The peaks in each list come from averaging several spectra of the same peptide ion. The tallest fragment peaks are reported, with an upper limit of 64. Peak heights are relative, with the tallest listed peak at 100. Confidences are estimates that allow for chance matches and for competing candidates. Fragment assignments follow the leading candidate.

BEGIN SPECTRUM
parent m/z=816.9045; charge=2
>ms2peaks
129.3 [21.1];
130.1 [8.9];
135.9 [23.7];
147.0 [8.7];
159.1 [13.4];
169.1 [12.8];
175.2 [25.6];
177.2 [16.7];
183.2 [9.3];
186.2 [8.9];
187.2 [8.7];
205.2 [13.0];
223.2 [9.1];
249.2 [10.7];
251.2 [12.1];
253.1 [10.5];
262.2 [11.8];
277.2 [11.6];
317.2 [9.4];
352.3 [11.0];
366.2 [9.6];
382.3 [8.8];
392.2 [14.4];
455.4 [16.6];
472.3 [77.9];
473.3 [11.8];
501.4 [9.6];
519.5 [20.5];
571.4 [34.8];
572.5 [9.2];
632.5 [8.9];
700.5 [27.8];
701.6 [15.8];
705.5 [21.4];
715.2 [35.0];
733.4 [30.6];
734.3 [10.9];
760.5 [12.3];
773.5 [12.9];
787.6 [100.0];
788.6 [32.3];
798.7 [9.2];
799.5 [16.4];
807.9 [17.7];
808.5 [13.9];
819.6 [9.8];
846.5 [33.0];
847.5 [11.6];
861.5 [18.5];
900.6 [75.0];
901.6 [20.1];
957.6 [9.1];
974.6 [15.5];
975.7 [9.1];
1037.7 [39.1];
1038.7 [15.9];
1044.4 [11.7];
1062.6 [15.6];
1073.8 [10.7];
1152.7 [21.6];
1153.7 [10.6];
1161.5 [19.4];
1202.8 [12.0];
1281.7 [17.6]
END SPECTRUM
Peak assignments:
  175.2 y1
  262.2 y2
  472.3 y4
  571.4 y5
  700.5 y6
  787.6 y7
  900.6 y8
  1037.7 y9
  519.5 y9(2+)
  1152.7 y10
  1281.7 y11
  715.2 y12(2+)
  205.2 b2
  352.3 b3
  733.4 b6
  846.5 b7
  1062.6 b9
  1161.5 b10
  455.4 y4-17
  1044.4 b9-18
  177.2 a2
  807.9 p-18(2+)
  473.3 y4 M+1
  572.5 y5 M+1
  701.6 y6 M+1
  734.3 b6 M+1
  788.6 y7 M+1
  847.5 b7 M+1
  901.6 y8 M+1
  1038.7 y9 M+1
  1153.7 y10 M+1
Putative IDs:
#1 GFFEDHLSEVPLSR [very strong, 99%]
Calculated mass: 1631.7944 Da

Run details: Sampled organism(s): Zea mays. Fragmentation | HCD. Fragments were measured at unit resolution, so match them within 0.5 m/z.